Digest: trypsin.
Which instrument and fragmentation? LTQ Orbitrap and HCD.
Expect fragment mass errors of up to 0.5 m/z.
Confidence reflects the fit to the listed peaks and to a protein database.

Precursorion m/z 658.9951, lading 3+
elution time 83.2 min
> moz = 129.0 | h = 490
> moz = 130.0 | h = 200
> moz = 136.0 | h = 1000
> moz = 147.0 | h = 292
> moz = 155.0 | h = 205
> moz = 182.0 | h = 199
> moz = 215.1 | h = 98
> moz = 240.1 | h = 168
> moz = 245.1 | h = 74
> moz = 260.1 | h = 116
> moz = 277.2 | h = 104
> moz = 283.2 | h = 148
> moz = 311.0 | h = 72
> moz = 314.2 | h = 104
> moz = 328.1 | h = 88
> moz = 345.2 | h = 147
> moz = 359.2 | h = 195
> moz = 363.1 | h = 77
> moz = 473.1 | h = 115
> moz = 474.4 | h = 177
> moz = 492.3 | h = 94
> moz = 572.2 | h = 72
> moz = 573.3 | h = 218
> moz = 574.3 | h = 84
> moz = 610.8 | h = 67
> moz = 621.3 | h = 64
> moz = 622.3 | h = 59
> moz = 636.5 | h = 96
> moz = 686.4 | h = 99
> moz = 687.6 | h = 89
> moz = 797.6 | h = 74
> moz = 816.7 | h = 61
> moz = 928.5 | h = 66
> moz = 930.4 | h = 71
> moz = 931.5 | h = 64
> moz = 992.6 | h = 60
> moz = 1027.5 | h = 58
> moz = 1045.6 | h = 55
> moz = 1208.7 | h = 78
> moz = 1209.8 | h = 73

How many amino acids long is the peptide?
Peptide length = 16 residues.

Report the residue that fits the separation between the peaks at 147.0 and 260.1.
Gap: 113.1 | Match: leucine or isoleucine (L/I) | Residue mass: 113.1

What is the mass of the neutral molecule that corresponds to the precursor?
That works out to 1973.963 Da: (m/z − 1.00728) × 3.

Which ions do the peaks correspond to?
y1 +K 147.0
y2 +L 260.1
y3 +V 359.2
y4 +D 474.4
y5 +V 573.3
y6 +L 686.4
y9 +DDE 1045.6
y10 +Y 1208.7
b3 +QAY 363.1
y1-H2O 129.0
y7-H2O 797.6
b3-H2O 345.2
b4-H2O 492.3
b5-H2O 621.3
b10-H2O^2 636.5
b2-H2O or b3^2 182.0
immonium Y 136.0
y5 iso1 574.3
y10 iso1 1209.8

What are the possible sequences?
#1 QAYFEKYDDELVDVLK	firm

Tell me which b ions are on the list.
b3.

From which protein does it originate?
Annexin (anxa13, Q6PHG3), residues 54 to 69.